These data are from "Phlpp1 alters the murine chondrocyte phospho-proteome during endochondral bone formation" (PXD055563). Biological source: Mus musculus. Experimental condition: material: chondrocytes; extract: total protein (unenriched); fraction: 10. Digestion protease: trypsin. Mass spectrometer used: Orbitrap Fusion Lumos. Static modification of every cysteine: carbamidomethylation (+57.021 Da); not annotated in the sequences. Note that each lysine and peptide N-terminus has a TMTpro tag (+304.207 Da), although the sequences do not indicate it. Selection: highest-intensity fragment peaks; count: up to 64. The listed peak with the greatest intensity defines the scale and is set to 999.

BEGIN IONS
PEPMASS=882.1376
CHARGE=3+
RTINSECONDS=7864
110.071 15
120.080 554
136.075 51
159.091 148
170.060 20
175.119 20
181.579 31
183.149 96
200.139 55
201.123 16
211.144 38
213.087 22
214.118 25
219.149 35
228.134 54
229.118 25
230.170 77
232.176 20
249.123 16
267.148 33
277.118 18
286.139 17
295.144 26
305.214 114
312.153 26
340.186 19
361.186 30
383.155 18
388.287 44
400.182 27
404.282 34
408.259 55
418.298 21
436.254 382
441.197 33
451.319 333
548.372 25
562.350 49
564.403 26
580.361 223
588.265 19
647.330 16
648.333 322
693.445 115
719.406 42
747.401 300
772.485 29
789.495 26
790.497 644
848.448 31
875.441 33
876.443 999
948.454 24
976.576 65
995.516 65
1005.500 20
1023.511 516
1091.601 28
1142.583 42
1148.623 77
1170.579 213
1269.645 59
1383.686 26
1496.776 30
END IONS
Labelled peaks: 876.443 b5, 790.497 y4, 120.080 imm. F, 1023.511 b6, 436.254 b1, 451.319 y1, 648.333 b3, 747.401 b4, 580.361 y2, 1170.579 b7, 159.091 imm. W, 693.445 y3, 305.214 whole tag, 183.149 int. PL-CO, 1148.623 y7, 976.576 y5, 995.516 a6, 1269.645 b8, 200.139 int. NL-CO, 408.259 a1, 228.134 int. NL, 562.350 y2-H2O, 1142.583 a7, 719.406 a4, 211.144 int. PL, 441.197 int. PDVE, 267.148 int. FF-CO, 848.448 a5, 1496.776 b10, 361.186 int. FVN, 772.485 y4-H2O, 1091.601 y6, 400.182 int. NLGD, 295.144 int. FF, 312.153 int. PDV, 1383.686 b9, 229.118 int. VE, 214.118 int. VN, 213.087 int. PD, 1005.500 b6-H2O, 340.186 int. PLE, 588.265 int. PDVEF, 277.118 int. EF, 286.139 int. LGD, 201.123 int. VE-CO, 249.123 int. EF-CO
Assignment: MPDVEFFVNLGDWPLEK, 99%
Modifications: only the fixed ones | Error: +0.2 ppm | Share of listed intensity explained: 92% | Bond coverage: 15 of 16 | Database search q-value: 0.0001 | From protein: Protein O-glucosyltransferase 2 (Poglut2, Q9JHP7) | Precursor neutral mass: 2643.391 Da